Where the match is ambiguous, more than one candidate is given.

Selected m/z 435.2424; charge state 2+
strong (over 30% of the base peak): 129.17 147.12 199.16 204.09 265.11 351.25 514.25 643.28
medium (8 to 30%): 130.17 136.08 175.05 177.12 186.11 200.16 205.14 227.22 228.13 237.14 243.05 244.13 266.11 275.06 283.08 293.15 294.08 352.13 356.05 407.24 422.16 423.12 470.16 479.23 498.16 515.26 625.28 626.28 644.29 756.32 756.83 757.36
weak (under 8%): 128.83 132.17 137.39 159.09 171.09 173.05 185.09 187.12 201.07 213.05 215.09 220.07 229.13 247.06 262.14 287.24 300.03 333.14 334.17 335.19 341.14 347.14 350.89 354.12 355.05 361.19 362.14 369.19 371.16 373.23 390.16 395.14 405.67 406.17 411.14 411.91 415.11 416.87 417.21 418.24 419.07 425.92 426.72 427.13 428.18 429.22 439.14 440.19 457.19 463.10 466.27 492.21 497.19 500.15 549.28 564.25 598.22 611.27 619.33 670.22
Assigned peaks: 147.12 y1 +K, 204.09 y2 +G, 351.25 y3 +F, 514.25 y4 +Y, 643.28 y5 +E, 756.32 y6 +I, 227.22 b2 +LI, 356.05 b3 +E, 129.17 y1-H2O, 186.11 y2-H2O, 333.14 y3-H2O, 334.17 y3-NH3, 497.19 y4-NH3, 625.28 y5-H2O, 199.16 a2, 136.08 Y immonium, 352.13 y3 isotope, 515.26 y4 isotope, 644.29 y5 isotope
Possible sequences: {"LIEYFGK": "almost certain"}
Modifications: none; Chemical formula: C43H64N8O11; Calculated mass: 868.4695 Da; Precursor error: +0.9 ppm; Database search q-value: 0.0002; Protein: Sulfite reductase [ferredoxin] (Tery_3544, Q10YP3); Species: Trichodesmium erythraeum; Precursor neutral mass: 868.470 Da; Order not fixed by the main ion series: none

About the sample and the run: Source organism: Trichodesmium erythraeum IMS101. Conditions of this sample: strain: IMS101. The digesting enzyme was trypsin. Instrument used: Orbitrap Fusion. Fragment masses are of low resolution, good to about 0.5 m/z.